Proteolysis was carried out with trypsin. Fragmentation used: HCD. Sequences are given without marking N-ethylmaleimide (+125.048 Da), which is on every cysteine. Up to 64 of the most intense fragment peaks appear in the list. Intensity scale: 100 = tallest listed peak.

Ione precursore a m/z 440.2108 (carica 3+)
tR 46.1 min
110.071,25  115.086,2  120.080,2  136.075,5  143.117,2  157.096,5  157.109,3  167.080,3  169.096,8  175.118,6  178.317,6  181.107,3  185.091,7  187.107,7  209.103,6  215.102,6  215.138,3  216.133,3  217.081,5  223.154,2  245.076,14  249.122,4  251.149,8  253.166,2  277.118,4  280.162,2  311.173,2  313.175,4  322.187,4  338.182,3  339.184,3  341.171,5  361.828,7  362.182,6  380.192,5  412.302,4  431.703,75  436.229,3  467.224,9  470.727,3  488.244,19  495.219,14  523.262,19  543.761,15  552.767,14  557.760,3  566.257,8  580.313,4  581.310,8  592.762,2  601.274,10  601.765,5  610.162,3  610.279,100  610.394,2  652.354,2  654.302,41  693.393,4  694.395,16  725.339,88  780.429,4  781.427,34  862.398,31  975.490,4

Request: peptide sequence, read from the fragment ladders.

The precursor has m/z 440.2108 and charge 3+, which gives a neutral mass of 1317.611 Da.

The y ions, taken from the C-terminus, build up from water plus a proton (19.018):
y1 175.118: +156.100 = R
y2 322.187: +147.069 = F
y3 436.229: +114.042 = N
y4 523.262: +87.033 = S
y5 654.302: +131.040 = M
y6 725.339: +71.037 = A
y7 862.398: +137.059 = H
y8 975.490: +113.092 = L/I
Step from the final y ion to the whole peptide (MH+): 343.13 = a gap, left open

Reading, N- to C-terminus: {343.13}LHAMSNFR (unresolved stretches are given as masses). Leu and Ile weigh the same, so both are written L.

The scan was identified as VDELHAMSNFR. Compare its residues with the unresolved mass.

- VDE: calculated 343.138, observed 343.13
Calculated mass 1317.614 Da; observed 1317.611 Da.

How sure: 99%
Matched peaks:
110.071	immonium H
120.080	immonium F
157.109	y1-H2O
175.118	y1
181.107	HA-CO internal
187.107	a2
209.103	HA internal
215.102	b2
217.081	DE-CO internal
223.154	LH-CO internal
245.076	DE internal
251.149	LH internal
322.187	y2
362.182	ELH-H2O internal
380.192	ELH internal
431.703	y7 2+
436.229	y3
488.244	y8 2+
495.219	DELH internal
523.262	y4
543.761	y9-H2O 2+
552.767	y9 2+
601.274	y10-H2O 2+
601.765	y10-NH3 2+
610.279	y10 2+
654.302	y5
725.339	y6
862.398	y7
975.490	y8